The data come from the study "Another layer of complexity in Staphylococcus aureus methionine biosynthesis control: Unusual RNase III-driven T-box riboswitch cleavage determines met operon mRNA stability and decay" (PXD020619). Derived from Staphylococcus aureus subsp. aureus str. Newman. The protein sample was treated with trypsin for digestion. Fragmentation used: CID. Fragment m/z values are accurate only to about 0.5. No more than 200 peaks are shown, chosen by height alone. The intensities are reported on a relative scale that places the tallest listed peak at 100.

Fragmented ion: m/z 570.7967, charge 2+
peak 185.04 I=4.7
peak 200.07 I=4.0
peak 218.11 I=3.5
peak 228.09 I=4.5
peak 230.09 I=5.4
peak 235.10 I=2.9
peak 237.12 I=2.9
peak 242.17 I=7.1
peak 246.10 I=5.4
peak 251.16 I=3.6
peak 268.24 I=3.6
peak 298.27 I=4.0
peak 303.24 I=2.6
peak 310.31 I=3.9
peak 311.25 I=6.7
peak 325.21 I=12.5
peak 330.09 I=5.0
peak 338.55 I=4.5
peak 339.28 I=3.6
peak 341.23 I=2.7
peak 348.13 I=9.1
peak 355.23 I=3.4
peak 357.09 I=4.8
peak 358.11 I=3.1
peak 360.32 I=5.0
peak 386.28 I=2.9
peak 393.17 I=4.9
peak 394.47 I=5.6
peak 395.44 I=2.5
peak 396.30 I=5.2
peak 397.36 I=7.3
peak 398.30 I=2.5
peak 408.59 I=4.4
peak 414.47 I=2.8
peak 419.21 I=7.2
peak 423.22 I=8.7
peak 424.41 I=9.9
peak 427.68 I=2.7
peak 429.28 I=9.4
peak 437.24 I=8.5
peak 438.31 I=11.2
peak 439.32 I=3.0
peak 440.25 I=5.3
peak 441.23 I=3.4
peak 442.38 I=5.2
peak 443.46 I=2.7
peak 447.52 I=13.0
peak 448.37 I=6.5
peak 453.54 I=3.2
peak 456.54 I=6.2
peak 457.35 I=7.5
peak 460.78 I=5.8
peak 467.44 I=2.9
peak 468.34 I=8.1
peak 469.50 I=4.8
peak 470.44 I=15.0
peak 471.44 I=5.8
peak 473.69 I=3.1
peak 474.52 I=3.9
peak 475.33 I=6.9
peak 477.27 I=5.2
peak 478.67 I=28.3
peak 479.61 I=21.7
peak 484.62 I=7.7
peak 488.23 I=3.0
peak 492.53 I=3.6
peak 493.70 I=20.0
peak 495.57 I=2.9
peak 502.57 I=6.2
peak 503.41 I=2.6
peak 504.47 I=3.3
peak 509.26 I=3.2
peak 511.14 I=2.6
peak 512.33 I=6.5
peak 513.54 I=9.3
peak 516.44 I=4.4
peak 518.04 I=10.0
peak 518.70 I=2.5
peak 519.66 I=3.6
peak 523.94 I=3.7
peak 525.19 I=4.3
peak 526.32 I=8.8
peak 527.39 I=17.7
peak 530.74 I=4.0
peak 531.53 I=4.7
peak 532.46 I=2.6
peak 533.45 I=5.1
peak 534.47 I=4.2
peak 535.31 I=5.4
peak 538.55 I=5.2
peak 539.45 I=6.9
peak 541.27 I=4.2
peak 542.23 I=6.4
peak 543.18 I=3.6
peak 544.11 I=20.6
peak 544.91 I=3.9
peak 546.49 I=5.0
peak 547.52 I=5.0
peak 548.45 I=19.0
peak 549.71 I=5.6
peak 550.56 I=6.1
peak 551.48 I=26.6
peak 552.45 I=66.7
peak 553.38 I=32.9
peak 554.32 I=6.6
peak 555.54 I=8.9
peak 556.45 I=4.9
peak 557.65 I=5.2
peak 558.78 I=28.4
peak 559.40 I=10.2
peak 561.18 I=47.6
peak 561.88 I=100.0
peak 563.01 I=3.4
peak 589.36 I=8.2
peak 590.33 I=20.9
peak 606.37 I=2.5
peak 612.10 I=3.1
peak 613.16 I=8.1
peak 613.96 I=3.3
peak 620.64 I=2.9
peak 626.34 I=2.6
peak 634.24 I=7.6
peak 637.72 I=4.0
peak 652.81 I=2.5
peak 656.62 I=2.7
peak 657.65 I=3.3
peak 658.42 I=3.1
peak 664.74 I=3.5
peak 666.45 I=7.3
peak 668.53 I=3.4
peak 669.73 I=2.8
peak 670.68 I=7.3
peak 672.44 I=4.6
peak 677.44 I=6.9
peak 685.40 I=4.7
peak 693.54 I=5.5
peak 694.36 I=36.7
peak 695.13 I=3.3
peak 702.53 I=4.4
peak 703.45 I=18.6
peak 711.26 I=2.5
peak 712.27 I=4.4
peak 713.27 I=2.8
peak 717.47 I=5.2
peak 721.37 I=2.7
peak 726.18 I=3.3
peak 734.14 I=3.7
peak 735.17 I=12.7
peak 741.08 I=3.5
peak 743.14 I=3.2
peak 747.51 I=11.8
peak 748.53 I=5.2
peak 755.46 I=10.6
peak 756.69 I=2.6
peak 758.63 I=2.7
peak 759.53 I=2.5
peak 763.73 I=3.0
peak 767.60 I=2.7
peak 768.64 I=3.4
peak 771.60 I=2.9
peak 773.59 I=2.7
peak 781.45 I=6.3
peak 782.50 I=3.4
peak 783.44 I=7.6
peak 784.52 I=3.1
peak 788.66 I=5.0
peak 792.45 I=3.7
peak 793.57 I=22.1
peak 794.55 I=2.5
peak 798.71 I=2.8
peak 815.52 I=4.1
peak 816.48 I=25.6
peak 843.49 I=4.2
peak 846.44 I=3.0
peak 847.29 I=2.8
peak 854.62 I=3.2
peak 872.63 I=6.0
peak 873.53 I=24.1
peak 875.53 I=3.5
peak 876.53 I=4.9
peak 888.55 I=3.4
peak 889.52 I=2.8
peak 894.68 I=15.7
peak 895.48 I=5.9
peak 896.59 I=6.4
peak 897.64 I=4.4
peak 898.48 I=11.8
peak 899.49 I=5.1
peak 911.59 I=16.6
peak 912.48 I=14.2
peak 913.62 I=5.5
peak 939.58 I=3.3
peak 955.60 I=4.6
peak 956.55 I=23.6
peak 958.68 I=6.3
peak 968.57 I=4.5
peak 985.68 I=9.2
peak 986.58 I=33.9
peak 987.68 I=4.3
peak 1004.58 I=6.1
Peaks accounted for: y2 at 298.27; y3 at 429.28; y5 at 694.36; y6 at 793.57; y8^2 at 527.39; b3 at 348.13; b7 at 843.49; y7 or b8 at 956.55; precursor-H2O^2 at 561.88; y6 M+1 at 794.55
Rank 1: SPYVQHMLR[+10.0083]
Reliability: 0.95
Other candidates: -
Modifications: a heavy SILAC label on R9 | Calculated mass: 1139.5785 Da | Error: +0.3 ppm | Matched intensity: 15% | Bond coverage: 5 of 8 | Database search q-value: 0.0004 | Protein: Putative NAD(P)H nitroreductase SAV2523 (SAV2523, Q99RB2) | Position in protein: 95-103 | Taxon: Staphylococcus aureus | Stretches of unproven order: P2-Y3, Q5-H6, L8-R9